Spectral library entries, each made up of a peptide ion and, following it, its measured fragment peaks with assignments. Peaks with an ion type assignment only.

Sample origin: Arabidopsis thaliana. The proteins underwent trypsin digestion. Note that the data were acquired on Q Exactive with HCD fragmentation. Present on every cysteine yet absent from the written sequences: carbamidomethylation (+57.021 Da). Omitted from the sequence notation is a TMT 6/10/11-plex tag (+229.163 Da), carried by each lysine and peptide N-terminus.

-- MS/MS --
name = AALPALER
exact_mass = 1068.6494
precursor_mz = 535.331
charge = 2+
       m/z       Int.      label
================================
   158.091         12      y1-17
   175.119        100         y1
   230.170         95 intact tag
   273.211         14         a1
   287.133          8      y2-17
   301.208         20         b1
   344.250          7         a2
   372.243         37         b2
   400.219          7      y3-17
   411.225          8 PALE internal
   457.333          7         a3
   485.327         74         b3
   568.313         12      y5-17
   582.377          6         b4
   585.338         33         y5
   625.425          8         a5
   653.418         75         b5
   698.421         11         y6
   766.504         30         b6
   769.458         23         y7
   895.540         23         b7
P(correct): 99%

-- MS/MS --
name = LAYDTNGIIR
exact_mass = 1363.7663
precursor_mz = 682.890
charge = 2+
       m/z       Int.      label
================================
   136.075          4      imm Y
   158.092          6      y1-17
   175.119         58         y1
   230.170         83 intact tag
   271.176         18      y2-17
   273.120          5 TNG internal
   288.203          6         y2
   315.258         28         a1
   343.253         40         b1
   386.295          7         a2
   414.290         31         b2
   458.308          6         y4
   549.357          4         a3
   555.325          5      y5-17
   572.353          6         y5
   577.355         13         b3
   655.384          3      y6-18
   656.372          3      y6-17
   673.398        100         y6
   692.381         74         b4
   771.403          4      y7-17
   788.423         17         y7
   793.433         13         b5
   907.473         14         b6
   946.485          4      b7-18
   951.491         26         y8
   964.493         65         b7
  1022.526         64         y9
  1049.580         14         a8
  1060.546          5      b8-17
  1077.576         33         b8
P(correct): 99%

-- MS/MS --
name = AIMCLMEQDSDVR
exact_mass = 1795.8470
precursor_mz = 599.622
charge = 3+
       m/z       Int.      label
================================
   104.053         14      imm M
   133.043         29 imm C(cam)
   175.118         26         y1
   230.170         26 intact tag
   261.088          5 ME internal
   274.187         87         y2
   301.206         14         b1
   386.294          5         a2
   389.208          5         y3
   414.290         40         b2
   476.246         25         y4
   545.331         67         b3
   591.272         28         y5
   677.364         25         a4
   701.323          5      y6-18
   702.302         16      y6-17
   705.363        100         b4
   719.332         36         y6
   790.453         21         a5
   818.446         66         b5
   830.363         18      y7-18
   848.374         67         y7
   949.478         10         b6
   979.410         38         y8
  1078.513          7         b7
  1092.508          7         y9
P(correct): 99%

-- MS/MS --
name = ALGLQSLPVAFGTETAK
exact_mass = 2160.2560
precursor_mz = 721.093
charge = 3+
       m/z       Int.      label
================================
   120.081          9      imm F
   169.133         32 PV-28 internal
   197.128         29 PV internal
   213.086          3 TE-18 internal
   230.170         15 intact tag
   231.097          3 TE internal
   268.165         38 PVA internal
   301.209          7         b1
   376.275         47         y1
   380.721          5   y5-18^2+
   409.232          4   y6-18^2+
   414.289          6         b2
   447.312         42         y2
   471.313         23         b3
   482.771          3   y7-18^2+
   548.360         62         y3
   556.401          4         a4
   584.396         43         b4
   625.353          3     y10^2+
   625.855          3 y10^2+ isotope
   659.392          5      y4-18
   677.403         28         y4
   684.458          3         a5
   712.455         33         b5
   771.489          8         a6
   778.449         25         y5
   781.477         64      b6-18
   799.487         91         b6
   817.461         18      y6-18
   818.450          6      y6-17
   835.471         68         y6
   884.577         16         a7
   894.560         36      b7-18
   912.571        100         b7
   964.531         14      y7-18
   982.539         38         y7
  1009.615          4         b8
  1035.567          9      y8-18
  1053.577         24         y8
  1108.691         14         b9
  1134.629          3      y9-18
  1152.639          6         y9
  1179.725         12        b10
  1231.681          9     y10-18
  1249.696         23        y10
P(correct): 99%

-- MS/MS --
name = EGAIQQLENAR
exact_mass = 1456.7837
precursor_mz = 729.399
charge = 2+
       m/z       Int.      label
================================
   158.092         18      y1-17
   175.119         67         y1
   186.087          7 NA internal
   229.129         15      y2-17
   230.170         79 intact tag
   242.150         10 IQ internal
   243.132          6 LE internal
   246.156         17         y2
   257.125         12 QQ internal
   331.217         42         a1
   343.172         27      y3-17
   359.212         66         b1
   360.199         60         y3
   370.210          8 IQQ internal
   416.234         27         b2
   459.277         30         a3
   472.215          6      y4-17
   487.271        100         b3
   489.242         14         y4
   572.359         22         a4
   600.356         97         b4
   602.326         18         y5
   712.378          6      y6-18
   713.359          7      y6-17
   720.397         31 prec-18^2+
   720.891         54 prec-17^2+
   828.479         11         a6
   840.434          7      y7-18
   841.422          9      y7-17
   856.473         80         b6
   858.446         41         y7
   941.565          6         a7
   969.559         30         b7
   971.528         28         y8
  1042.565         15         y9
  1098.602         30         b8
  1099.589         93        y10
  1212.639         14         b9
P(correct): 99%